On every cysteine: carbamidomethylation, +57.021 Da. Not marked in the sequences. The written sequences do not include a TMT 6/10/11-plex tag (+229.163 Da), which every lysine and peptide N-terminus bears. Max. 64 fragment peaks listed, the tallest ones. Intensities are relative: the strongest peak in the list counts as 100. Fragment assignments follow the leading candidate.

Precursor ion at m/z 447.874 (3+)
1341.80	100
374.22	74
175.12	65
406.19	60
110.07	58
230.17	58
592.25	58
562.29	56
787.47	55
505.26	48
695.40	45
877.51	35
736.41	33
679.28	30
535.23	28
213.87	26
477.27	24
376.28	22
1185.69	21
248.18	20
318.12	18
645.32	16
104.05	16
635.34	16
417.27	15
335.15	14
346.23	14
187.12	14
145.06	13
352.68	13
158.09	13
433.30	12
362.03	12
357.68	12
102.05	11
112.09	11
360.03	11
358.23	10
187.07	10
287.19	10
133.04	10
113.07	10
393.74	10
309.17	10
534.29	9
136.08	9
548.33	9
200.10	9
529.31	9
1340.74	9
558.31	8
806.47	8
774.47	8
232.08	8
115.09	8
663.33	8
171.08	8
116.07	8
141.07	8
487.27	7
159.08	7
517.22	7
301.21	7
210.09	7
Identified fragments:
mz,ion
374.22,b2
175.12,y1
406.19,y3
230.17,cleaved tag
592.25,y5
562.29,b4
505.26,b3
679.28,y6
535.23,y4
477.27,a3
318.12,y2-NH3
645.32,b5-H2O
104.05,imm(M)
635.34,a5
335.15,y2
346.23,a2
145.06,internal SG
158.09,y1-NH3
102.05,imm(E)
112.09,imm(R-NH3)
187.07,internal GE
287.19,b1
133.04,imm(C(cam))
534.29,a4
232.08,internal AC
663.33,b5
141.07,internal GT-H2O
159.08,internal GT
517.22,y4-H2O
Call: GSMGTSGEACR - 99%
Molecular formula: C48[13C]4H89N16[15N]O20S2; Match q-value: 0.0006; Protein: Basement membrane-specific heparan sulfate proteoglycan core protein (HSPG2, P98160); Residues: 883-893; Observed mass: 1340.600 Da; Residues whose order the peaks leave open: none

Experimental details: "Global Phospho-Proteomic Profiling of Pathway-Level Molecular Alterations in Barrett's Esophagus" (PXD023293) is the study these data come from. Taxon: Homo sapiens. The sample: material: esophageal biopsy; multiplexed: Barrett's esophagus, paired adjacent normal and non-Barrett's control biopsies. Cleavage enzyme: trypsin. Instrument for these spectra: Q Exactive HF-X. Fragments with a clear isotope pattern were recalculated as singly charged ions.